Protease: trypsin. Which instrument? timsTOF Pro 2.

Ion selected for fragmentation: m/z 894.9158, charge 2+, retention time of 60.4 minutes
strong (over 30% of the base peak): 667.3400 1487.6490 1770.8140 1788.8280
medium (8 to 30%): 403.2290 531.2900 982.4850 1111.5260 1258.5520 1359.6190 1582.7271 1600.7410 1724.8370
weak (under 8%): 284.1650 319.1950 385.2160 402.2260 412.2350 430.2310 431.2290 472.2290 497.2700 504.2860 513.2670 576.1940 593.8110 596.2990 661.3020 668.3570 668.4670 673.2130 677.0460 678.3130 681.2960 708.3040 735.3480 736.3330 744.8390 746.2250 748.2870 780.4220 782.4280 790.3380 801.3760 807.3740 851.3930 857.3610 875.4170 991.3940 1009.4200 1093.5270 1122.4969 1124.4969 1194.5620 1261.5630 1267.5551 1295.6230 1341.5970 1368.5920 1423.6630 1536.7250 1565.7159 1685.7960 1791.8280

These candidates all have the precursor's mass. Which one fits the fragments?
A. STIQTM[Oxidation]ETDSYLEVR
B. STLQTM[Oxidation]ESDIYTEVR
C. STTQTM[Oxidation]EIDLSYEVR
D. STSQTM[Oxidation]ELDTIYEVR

It is B, STLQTM[Oxidation]ESDIYTEVR.

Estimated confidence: very strong, 99%
Assignments: 403.2290 y3; 504.2860 y4; 667.3400 y5; 780.4220 y6; 982.4850 y8; 1111.5260 y9; 1258.5520 y10; 1359.6190 y11; 1487.6490 y12; 1600.7410 y13; 851.3930 y14++; 430.2310 b4; 678.3130 b6; 1009.4200 b9; 1122.4969 b10; 385.2160 y3-H2O; 1093.5270 y9-H2O; 1194.5620 y10-CH4SO; 1341.5970 y11-H2O; 1423.6630 y12-CH4SO; 1582.7271 y13-H2O; 284.1650 b3-H2O; 513.2670 b5-H2O; 790.3380 b7-NH3; 991.3940 b9-H2O; 1267.5551 b11-H2O; 1368.5920 b12-H2O; 1788.8280 precursor